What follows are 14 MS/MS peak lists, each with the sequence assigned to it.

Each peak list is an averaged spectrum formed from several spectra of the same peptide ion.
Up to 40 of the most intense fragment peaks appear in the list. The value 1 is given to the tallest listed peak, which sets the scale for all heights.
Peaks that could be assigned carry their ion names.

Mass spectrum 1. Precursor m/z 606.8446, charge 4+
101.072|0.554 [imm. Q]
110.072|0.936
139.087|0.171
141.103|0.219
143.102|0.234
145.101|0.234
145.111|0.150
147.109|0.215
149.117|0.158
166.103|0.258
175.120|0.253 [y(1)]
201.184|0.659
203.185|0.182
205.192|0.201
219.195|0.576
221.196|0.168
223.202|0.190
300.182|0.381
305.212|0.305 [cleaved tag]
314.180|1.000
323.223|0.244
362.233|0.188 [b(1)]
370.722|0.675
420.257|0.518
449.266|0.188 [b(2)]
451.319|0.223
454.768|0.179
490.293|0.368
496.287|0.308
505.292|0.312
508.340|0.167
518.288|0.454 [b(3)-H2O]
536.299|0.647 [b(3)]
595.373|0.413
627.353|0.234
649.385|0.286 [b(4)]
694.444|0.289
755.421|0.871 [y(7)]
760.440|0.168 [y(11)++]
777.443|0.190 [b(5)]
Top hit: [+304.2054]-GSSLQQGFQK[+304.2054]PAQAVNR (prob. 99%)
Modifications: an iTRAQ 8-plex tag on the N-terminus and an iTRAQ 8-plex tag on K10; Chemical formula: C91[13C]14H174N32[15N]2O31; Bond coverage: 8 of 16; From protein: Translation initiation factor IF-2 (infB, P0A705); Protein positions: 292-308; Residues whose order the peaks leave open: G7-K10, P11-N16

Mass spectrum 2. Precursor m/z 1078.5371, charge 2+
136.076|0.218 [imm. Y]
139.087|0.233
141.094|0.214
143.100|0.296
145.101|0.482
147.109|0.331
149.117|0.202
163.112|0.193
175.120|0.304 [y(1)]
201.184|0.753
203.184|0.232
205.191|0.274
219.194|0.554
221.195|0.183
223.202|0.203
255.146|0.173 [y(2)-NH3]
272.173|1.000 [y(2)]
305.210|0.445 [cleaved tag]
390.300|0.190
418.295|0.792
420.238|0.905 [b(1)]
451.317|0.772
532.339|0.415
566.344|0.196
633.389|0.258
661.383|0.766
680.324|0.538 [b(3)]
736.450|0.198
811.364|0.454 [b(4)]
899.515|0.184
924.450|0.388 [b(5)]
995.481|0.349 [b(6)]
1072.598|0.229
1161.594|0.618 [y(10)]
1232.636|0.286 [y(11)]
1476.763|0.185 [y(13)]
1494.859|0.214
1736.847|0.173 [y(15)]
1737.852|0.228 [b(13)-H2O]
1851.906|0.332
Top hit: [+304.2054]-DMEMLAPGYTQTLEPR (prob. 90%)
Modifications: an iTRAQ 8-plex tag on the N-terminus; Chemical formula: C86[13C]7H150N23[15N]O30S2; Bond coverage: 7 of 15; From protein: LPS-assembly protein LptD (lptD, P31554); Protein positions: 496-511; Residues whose order the peaks leave open: M2-E3, P7-E14

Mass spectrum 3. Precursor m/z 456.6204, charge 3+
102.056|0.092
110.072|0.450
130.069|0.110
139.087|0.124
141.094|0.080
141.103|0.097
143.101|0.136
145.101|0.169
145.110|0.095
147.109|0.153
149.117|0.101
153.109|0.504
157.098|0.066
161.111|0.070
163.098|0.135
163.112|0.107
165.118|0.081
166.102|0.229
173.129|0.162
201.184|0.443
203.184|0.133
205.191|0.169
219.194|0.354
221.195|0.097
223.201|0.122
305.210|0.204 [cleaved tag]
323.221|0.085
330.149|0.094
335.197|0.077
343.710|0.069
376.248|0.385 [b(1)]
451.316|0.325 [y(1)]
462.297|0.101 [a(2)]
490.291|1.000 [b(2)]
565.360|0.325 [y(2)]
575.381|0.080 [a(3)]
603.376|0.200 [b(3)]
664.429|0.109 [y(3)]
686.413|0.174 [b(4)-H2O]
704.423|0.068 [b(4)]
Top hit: [+304.2054]-ANITVNK[+304.2054] (prob. 99%)
Modifications: an iTRAQ 8-plex tag on the N-terminus and an iTRAQ 8-plex tag on K7; Chemical formula: C46[13C]14H106N16[15N]2O17; Bond coverage: 6 of 6; From protein: Serine hydroxymethyltransferase (glyA, P0A825); Protein positions: 340-346; Residues whose order the peaks leave open: none

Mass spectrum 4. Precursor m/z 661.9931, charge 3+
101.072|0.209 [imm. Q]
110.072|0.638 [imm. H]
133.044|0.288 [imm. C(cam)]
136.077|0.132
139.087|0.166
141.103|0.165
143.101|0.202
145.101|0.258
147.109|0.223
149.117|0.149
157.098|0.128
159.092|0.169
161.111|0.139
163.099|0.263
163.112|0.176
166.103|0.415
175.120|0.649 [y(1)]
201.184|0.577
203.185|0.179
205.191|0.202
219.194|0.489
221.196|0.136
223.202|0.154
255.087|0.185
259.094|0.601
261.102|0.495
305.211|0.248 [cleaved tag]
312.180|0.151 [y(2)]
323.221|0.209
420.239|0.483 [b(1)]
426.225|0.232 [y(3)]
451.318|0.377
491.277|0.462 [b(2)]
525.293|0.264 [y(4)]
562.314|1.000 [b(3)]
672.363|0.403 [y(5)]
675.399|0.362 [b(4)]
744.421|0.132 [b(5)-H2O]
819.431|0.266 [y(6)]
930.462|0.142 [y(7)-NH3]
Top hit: [+304.2054]-DAALSC[+57.0215]DQFFVNHR (prob. 99%)
Modifications: an iTRAQ 8-plex tag on the N-terminus and carbamidomethylation on C6; Chemical formula: C79[13C]7H130N25[15N]O26S; Bond coverage: 10 of 13; From protein: Small ribosomal subunit protein uS2 (rpsB, P0A7V0); Protein positions: 82-95; Residues whose order the peaks leave open: S5-Q8

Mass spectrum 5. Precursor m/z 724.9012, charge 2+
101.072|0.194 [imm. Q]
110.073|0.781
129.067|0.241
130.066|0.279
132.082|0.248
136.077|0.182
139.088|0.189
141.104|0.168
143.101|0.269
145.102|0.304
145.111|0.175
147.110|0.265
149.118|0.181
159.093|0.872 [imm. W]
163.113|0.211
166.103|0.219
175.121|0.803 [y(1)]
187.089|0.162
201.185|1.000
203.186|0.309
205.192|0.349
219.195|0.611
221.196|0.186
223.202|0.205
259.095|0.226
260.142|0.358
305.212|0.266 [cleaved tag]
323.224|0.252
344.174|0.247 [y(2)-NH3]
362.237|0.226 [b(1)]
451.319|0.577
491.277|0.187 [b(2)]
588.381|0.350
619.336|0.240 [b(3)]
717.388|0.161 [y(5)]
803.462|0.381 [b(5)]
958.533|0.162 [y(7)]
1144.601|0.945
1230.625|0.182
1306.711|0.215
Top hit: [+304.2054]-GEQLAWVWR (prob. 99%)
Modifications: an iTRAQ 8-plex tag on the N-terminus; Chemical formula: C61[13C]7H101N18[15N]O16; Bond coverage: 6 of 8; From protein: Endonuclease V (nfi, P68739); Protein positions: 156-164; Residues whose order the peaks leave open: W6-W8

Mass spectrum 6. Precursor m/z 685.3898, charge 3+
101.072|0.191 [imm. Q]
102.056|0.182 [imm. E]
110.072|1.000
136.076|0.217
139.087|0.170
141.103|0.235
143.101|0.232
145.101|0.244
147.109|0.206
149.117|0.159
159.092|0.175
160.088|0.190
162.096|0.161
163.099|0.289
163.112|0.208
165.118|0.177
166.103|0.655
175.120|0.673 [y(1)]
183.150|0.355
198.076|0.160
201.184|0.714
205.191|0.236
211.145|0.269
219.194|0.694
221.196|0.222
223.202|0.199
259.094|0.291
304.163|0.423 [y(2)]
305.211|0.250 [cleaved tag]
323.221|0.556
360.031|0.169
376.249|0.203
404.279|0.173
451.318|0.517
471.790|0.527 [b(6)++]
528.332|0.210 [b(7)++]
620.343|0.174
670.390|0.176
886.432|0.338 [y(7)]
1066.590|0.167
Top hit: [+304.2054]-GRPIVN[+0.9840]LLPLEQDER (prob. 90%)
Modifications: an iTRAQ 8-plex tag on the N-terminus and deamidation on N6; Chemical formula: C83[13C]7H152N25[15N]O28; Bond coverage: 5 of 14; From protein: DNA gyrase subunit A (gyrA, P0AES4); Protein positions: 616-630; Residues whose order the peaks leave open: G1-N6, P9-D13

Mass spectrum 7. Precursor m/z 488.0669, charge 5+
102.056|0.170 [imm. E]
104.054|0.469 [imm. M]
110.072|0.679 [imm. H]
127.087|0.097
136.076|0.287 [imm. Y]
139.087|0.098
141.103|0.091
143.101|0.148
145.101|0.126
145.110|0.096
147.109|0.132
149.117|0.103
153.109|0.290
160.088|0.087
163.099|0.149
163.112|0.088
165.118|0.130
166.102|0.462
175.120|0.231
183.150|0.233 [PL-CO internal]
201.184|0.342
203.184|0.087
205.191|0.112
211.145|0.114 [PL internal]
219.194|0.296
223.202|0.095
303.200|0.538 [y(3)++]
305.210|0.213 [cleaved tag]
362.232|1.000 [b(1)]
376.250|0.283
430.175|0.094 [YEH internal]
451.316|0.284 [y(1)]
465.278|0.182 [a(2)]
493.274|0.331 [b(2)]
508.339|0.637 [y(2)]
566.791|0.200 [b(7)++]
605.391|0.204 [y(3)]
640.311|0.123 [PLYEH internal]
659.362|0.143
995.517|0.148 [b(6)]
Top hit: [+304.2054]-GMPLYEHIAELN[+0.9840]GTPGK[+304.2054] (prob. 90%)
Modifications: an iTRAQ 8-plex tag on the N-terminus, deamidation on N12 and an iTRAQ 8-plex tag on K17; Chemical formula: C95[13C]14H174N26[15N]2O32S; Bond coverage: 7 of 16; From protein: Enolase (eno, P0A6P9); Protein positions: 127-143; Residues whose order the peaks leave open: P3-E6, I8-T14

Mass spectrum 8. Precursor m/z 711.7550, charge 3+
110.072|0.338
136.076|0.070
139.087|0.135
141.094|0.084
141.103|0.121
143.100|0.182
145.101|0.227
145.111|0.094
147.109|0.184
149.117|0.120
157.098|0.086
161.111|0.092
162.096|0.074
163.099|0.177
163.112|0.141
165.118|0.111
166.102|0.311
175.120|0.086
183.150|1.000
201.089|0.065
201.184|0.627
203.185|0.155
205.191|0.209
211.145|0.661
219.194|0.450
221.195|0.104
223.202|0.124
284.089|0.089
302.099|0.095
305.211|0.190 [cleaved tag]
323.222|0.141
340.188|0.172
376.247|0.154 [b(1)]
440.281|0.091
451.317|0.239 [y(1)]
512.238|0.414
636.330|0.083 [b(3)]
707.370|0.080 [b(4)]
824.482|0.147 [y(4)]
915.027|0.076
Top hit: [+304.2054]-AMEAIGK[+304.2054]PFEK[+304.2054] (prob. 90%)
Modifications: an iTRAQ 8-plex tag on the N-terminus, an iTRAQ 8-plex tag on K7 and an iTRAQ 8-plex tag on K11; Chemical formula: C76[13C]21H161N22[15N]3O25S; Bond coverage: 5 of 10; From protein: Cytochrome c-552 (nrfA, P0ABK9); Protein positions: 188-198; Residues whose order the peaks leave open: M2-E3, I5-K7, P8-E10

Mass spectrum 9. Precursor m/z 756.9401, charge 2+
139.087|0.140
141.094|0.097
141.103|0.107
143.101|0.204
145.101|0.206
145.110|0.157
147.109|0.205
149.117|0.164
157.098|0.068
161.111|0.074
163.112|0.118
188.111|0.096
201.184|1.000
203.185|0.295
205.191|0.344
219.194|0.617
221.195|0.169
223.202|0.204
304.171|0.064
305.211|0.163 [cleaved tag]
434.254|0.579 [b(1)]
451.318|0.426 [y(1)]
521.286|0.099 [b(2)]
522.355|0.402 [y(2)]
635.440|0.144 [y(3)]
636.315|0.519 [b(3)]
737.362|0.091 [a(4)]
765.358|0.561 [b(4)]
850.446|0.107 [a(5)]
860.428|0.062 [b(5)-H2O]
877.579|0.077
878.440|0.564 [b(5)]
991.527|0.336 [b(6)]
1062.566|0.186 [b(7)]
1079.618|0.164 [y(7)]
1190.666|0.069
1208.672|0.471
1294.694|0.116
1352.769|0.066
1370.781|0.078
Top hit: [+304.2054]-ESDELIAK[+304.2054] (prob. 99%)
Modifications: an iTRAQ 8-plex tag on the N-terminus and an iTRAQ 8-plex tag on K8; Chemical formula: C52[13C]14H113N15[15N]2O22; Bond coverage: 7 of 7; From protein: Triosephosphate isomerase (tpiA, P0A858); Protein positions: 104-111; Residues whose order the peaks leave open: none

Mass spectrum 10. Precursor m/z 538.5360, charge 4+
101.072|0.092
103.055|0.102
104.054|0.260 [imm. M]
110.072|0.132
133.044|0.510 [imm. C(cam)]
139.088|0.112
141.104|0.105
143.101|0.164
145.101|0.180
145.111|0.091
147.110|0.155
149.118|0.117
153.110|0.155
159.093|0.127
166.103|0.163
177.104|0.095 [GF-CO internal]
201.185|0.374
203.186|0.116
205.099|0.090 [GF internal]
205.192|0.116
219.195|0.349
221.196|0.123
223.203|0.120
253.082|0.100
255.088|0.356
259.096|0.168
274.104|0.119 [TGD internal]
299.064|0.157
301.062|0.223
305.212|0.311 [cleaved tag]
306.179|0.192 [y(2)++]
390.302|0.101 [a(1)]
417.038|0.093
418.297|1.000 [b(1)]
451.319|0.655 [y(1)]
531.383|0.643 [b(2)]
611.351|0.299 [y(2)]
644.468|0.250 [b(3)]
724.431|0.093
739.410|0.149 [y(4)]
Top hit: [+304.2054]-IILC[+57.0215]TGDMGFGAC[+57.0215]K[+304.2054] (prob. 90%)
Modifications: an iTRAQ 8-plex tag on the N-terminus, carbamidomethylation on C4, carbamidomethylation on C13 and an iTRAQ 8-plex tag on K14; Chemical formula: C79[13C]14H155N23[15N]2O26S3; Bond coverage: 6 of 13; From protein: Serine--tRNA ligase (serS, P0A8L1); Protein positions: 326-339; Residues whose order the peaks leave open: C4-F10, G11-A12

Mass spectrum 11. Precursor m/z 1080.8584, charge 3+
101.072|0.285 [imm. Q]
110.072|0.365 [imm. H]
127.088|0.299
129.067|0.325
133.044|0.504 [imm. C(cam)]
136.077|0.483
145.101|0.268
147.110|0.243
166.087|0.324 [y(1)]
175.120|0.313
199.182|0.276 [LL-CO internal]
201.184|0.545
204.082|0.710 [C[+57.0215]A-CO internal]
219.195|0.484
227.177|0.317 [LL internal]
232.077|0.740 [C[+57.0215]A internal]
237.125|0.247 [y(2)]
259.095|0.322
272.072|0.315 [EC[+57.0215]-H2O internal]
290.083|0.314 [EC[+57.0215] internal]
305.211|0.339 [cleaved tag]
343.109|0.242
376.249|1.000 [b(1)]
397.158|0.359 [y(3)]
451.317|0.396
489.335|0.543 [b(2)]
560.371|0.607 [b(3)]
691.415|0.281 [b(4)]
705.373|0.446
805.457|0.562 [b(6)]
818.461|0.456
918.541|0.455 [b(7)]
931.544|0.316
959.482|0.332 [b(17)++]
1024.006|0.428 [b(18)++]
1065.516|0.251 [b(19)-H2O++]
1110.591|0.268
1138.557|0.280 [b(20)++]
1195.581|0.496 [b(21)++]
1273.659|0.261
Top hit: [+304.2054]-ALAMGGIFGGEHSGVNDETQNVLLEC[+57.0215]AF (prob. 90%)
Modifications: an iTRAQ 8-plex tag on the N-terminus and carbamidomethylation on C26; Chemical formula: C133[13C]7H218N37[15N]O46S2; Bond coverage: 13 of 27; From protein: Phenylalanine--tRNA ligase beta subunit (pheT, P07395); Protein positions: 310-337; Residues whose order the peaks leave open: F8-D17, T19-Q20, V22-E25

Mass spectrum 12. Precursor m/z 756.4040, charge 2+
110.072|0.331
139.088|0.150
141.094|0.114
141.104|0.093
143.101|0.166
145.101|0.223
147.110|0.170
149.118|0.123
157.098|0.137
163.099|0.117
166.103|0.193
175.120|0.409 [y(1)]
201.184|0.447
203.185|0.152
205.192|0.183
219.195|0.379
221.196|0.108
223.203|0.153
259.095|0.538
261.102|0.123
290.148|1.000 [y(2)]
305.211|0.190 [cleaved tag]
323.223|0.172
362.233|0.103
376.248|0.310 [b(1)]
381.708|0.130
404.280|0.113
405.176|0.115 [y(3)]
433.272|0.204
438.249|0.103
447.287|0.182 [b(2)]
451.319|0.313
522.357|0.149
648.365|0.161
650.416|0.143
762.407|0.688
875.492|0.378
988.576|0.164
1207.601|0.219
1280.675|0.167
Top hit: [+304.2054]-AAIEYAIAN[+0.9840]DR (prob. 99%)
Modifications: an iTRAQ 8-plex tag on the N-terminus and deamidation on N9; Chemical formula: C59[13C]7H106N17[15N]O22; Bond coverage: 5 of 10; From protein: Isocitrate dehydrogenase [NADP] (icd, P08200); Protein positions: 212-222; Residues whose order the peaks leave open: I3-A8

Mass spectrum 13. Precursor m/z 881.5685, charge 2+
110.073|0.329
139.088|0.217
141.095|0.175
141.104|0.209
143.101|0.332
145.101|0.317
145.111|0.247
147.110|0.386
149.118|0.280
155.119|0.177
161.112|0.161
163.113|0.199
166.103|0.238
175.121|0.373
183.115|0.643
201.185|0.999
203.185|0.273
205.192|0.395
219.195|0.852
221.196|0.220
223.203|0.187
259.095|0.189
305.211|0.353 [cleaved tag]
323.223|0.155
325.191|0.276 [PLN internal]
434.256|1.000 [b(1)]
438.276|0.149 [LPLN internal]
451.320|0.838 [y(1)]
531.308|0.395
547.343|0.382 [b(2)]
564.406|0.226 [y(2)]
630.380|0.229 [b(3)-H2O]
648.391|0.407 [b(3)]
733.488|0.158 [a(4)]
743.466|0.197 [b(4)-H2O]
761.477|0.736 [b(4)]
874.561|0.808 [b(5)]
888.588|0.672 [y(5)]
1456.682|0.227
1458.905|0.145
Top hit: [+304.2054]-ELTLLPLNIK[+304.2054] (prob. 99%)
Modifications: an iTRAQ 8-plex tag on the N-terminus and an iTRAQ 8-plex tag on K10; Chemical formula: C68[13C]14H144N18[15N]2O21; Bond coverage: 7 of 9; From protein: Stationary phase-inducible protein CsiE (csiE, P54901); Protein positions: 361-370; Residues whose order the peaks leave open: P6-N8

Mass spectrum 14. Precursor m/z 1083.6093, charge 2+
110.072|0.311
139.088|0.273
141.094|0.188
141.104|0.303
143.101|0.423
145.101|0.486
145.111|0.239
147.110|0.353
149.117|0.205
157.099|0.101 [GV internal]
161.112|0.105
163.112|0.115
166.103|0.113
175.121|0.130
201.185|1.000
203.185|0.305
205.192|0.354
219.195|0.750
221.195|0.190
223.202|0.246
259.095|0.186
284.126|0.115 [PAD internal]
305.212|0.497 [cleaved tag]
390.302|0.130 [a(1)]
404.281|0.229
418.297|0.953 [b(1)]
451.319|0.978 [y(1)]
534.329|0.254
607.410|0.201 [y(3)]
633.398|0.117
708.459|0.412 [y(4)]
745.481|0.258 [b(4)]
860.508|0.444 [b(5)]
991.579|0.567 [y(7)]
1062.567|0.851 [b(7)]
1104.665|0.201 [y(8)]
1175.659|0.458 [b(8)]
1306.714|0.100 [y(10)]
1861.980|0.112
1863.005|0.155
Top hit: [+304.2054]-IDVLDSDIPADTGVK[+304.2054] (prob. 99%)
Modifications: an iTRAQ 8-plex tag on the N-terminus and an iTRAQ 8-plex tag on K15; Chemical formula: C81[13C]14H160N22[15N]2O32; Bond coverage: 8 of 14; From protein: Uncharacterized protein YfeY (yfeY, P76537); Protein positions: 107-121; Residues whose order the peaks leave open: D2-L4, S6-D7, P9-D11, G13-V14

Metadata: The biological source of the sample is Escherichia coli. These are HCD spectra.